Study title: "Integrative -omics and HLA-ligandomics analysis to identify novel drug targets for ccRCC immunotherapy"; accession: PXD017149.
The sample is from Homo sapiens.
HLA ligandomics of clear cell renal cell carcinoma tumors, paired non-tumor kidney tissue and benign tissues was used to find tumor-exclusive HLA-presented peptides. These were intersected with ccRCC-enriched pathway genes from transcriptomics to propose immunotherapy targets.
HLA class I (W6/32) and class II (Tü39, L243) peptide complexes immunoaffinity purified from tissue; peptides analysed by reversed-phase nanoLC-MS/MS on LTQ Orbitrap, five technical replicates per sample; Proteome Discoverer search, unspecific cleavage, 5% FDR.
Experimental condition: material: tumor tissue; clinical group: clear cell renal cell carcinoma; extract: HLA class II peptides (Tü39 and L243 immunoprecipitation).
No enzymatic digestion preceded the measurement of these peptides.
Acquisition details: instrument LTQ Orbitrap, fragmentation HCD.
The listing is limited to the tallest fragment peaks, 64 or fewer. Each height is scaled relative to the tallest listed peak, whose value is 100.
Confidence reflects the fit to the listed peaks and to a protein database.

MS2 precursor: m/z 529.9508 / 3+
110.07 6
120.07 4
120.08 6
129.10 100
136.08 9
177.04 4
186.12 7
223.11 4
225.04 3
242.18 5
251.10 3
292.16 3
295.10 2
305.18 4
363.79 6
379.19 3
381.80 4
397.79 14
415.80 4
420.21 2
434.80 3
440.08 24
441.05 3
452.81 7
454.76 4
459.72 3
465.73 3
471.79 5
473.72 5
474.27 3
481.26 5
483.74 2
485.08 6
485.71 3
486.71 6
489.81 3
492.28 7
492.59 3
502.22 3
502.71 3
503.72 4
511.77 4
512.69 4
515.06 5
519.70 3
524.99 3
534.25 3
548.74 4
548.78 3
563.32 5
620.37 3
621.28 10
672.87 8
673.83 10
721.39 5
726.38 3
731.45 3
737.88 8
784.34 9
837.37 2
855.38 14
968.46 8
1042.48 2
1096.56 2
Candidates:
#1 IKSYKIAYSNDGKT - 99%
PTMs: none | Theoretical neutral mass: 1586.8304 Da | Precursor mass error: +0.1 ppm | Matched intensity: 27% | Measured neutral mass: 1586.831 Da | Order not shown by the fragments: S3-Y4, G12-K13
Peak labels:
120.07: y1
305.18: y3
420.21: y4
534.25: y5
621.28: y6
784.34: y7
855.38: y8
968.46: y9
1096.56: y10
548.78: y10²⁺
673.83: y12²⁺
737.88: y13²⁺
242.18: b2
492.28: b4
620.37: b5
837.37: y8-H2O
474.27: b4-H2O
726.38: b13-NH3²⁺
379.19: int KSY
136.08: Y immonium